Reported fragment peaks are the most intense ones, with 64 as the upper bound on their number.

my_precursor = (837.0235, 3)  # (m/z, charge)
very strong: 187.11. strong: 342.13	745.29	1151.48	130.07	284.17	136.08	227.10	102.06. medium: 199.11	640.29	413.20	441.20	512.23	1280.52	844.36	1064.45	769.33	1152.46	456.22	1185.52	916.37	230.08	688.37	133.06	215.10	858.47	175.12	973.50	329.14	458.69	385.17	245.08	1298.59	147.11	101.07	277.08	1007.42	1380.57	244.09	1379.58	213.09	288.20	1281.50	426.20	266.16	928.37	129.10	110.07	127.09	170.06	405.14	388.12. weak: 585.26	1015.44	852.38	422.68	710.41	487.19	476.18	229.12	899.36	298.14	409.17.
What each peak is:
- 147.11: y1
- 284.17: y2
- 456.22: y4
- 585.26: y5
- 745.29: y6
- 844.36: y7
- 422.68: y7(2+)
- 1007.42: y8
- 1064.45: y9
- 1151.48: y10
- 1280.52: y11
- 1379.58: y12
- 215.10: b2
- 441.20: b4
- 129.10: y1-18
- 266.16: y2-18
- 187.11: a2
- 413.20: a4
- 329.14: internal AQE
- 342.13: internal PED
- 405.14: internal QEM[+15.9949]
- 476.18: internal AQEM[+15.9949]
- 512.23: internal PEDVA
- 640.29: internal PEDVAQ
- 101.07: immonium Q
- 102.06: immonium E
- 110.07: immonium H
- 136.08: immonium Y
- 1380.57: y12 iso1
Suggested sequence: DVPEDVAQEM[+15.9949]VESGYVC[+57.0215]EGDHK 99%
Formula: C103H157N27O42S2; Monoisotopic mass: 2508.0421 Da; Precursor error: +2.6 ppm; Share of listed intensity explained: 58%; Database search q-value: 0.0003; Protein's organism: Homo sapiens; Precursor neutral mass: 2508.049 Da; Residues whose order the peaks leave open: D1-V2, P3-E4, D5-M10, G19-D20

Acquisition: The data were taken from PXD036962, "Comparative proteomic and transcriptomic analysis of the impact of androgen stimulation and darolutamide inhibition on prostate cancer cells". This one is from Homo sapiens. Androgen-sensitive VCaP prostate cancer cells were stimulated with the synthetic androgen R1881 and treated with the AR antagonist darolutamide, and profiled by label-free proteomics at two time points. The study compares protein responses with transcript responses to androgen stimulation and AR inhibition. Conditions of this sample: strain: VCaP; material: prostate cancer cell line. The proteins underwent trypsin digestion. Peptides were fragmented with HCD and the spectra were recorded on Q Exactive Plus.